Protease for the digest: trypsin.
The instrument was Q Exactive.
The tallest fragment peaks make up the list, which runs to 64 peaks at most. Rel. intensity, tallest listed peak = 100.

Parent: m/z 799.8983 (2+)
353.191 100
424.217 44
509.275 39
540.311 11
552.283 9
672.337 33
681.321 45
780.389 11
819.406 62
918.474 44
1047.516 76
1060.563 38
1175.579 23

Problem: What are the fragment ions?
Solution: y4 509.275; y5 +Y 672.337; y6 +F 819.406; y7 +V 918.474; y8 +E 1047.516; y9 +Q 1175.579; b4 424.217; b5 +Q 552.283; b6 +E 681.321; b7 +V 780.389

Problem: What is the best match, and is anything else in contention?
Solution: [Gln->pyro-Glu]-QLQAQEVFYYAQK, very strong, 99%